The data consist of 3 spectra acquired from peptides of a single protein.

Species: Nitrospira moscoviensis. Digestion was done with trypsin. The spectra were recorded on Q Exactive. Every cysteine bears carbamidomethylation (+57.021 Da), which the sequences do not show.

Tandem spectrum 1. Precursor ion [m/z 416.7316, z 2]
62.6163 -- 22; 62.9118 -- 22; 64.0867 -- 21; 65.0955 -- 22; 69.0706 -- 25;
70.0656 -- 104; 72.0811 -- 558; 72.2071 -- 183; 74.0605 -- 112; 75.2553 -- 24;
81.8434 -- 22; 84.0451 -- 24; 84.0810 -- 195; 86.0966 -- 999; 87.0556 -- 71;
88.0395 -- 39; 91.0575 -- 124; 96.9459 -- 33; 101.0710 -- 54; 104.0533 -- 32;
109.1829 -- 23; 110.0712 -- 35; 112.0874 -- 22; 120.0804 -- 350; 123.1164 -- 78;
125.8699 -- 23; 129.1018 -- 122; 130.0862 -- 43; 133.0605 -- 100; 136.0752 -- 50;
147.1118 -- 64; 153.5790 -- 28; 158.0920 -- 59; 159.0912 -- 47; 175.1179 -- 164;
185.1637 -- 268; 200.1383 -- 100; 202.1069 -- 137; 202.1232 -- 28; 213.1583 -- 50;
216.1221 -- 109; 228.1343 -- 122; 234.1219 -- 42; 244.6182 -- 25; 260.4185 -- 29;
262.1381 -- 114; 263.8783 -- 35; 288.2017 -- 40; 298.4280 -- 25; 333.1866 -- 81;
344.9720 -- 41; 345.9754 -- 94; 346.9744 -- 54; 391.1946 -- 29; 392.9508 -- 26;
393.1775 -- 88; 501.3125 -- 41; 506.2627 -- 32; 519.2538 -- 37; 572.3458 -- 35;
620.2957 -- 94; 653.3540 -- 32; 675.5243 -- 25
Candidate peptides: {"VLNLMDK": 0.98}
Identified fragments: imm(V) (72.0811) | imm(K-NH3) (84.0810) | imm(L/I) (86.0966) | imm(N) (87.0556) | imm(D) (88.0395) | imm(M) (104.0533) | y1-H2O (129.1018) | y1-NH3 (130.0862) | y1 (147.1118) | a2 (185.1637) | int(LN-CO) (200.1383) | b2 (213.1583) | int(LN) (228.1343) | y2 (262.1381) | y3 (393.1775) | y4 (506.2627)

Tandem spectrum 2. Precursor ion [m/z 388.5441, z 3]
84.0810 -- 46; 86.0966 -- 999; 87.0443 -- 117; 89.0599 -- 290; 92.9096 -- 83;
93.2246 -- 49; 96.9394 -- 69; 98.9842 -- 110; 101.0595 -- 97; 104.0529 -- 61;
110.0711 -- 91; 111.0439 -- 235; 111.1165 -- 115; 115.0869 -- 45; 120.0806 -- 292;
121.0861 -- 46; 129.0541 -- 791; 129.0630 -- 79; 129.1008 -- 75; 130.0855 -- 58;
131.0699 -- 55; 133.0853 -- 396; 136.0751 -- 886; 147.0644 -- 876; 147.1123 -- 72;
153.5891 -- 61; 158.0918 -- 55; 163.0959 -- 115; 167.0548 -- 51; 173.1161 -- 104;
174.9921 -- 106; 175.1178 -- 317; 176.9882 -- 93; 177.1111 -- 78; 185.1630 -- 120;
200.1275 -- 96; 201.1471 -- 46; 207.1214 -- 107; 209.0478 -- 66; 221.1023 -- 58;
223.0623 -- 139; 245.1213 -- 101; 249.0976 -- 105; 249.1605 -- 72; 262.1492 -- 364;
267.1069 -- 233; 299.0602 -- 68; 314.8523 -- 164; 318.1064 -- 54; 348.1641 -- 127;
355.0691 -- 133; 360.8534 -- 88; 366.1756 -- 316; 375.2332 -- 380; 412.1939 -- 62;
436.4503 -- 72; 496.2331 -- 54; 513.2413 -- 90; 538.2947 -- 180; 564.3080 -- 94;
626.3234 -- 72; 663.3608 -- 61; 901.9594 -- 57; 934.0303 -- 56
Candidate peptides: {"EHVFLYISR": 0.99}
Identified fragments: imm(L/I) (86.0966) | imm(H) (110.0711) | imm(F) (120.0806) | imm(Y) (136.0751) | y1-NH3 (158.0918) | y1 (175.1178) | y2-NH3 (245.1213) | b2-H2O (249.0976) | y2 (262.1492) | b2 (267.1069) | b3-H2O (348.1641) | b3 (366.1756) | y3 (375.2332) | b4 (513.2413) | y4 (538.2947) | b5 (626.3234)

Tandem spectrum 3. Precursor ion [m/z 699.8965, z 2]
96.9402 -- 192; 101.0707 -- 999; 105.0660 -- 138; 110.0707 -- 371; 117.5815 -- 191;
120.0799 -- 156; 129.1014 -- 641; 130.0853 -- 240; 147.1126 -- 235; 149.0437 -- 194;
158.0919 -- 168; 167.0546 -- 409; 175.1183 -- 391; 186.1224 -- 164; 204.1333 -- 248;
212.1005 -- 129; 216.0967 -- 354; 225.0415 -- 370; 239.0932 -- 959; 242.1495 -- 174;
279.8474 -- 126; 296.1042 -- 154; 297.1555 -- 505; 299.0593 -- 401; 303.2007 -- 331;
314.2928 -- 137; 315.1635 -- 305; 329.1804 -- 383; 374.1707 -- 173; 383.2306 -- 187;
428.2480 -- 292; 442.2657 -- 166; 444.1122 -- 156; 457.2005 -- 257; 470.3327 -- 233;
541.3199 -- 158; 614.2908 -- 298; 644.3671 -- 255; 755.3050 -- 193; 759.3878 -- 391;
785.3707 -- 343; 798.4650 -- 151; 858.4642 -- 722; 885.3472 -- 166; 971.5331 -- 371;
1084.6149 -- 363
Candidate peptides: {"VSQLLVDQNVGVK": 0.98}
Identified fragments: imm(Q) (101.0707) | y1-H2O (129.1014) | y1-NH3 (130.0853) | y1 (147.1126) | b3-H2O (297.1555) | y3 (303.2007) | b3 (315.1635) | int(SQL) (329.1804) | b4 (428.2480) | int(SQLL) (442.2657) | int(VDQN) (457.2005) | b5 (541.3199) | y6 (644.3671) | y7 (759.3878) | y8 (858.4642) | y9 (971.5331) | y10 (1084.6149)

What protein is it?
Radical SAM core domain-containing protein (NITMOv2_1729, A0A0K2GBA0).

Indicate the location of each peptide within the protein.
VSQLLVDQNVGVK (409-421), VLNLMDK (460-466), EHVFLYISR (594-602).

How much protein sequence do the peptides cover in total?
29/650 residues (4%).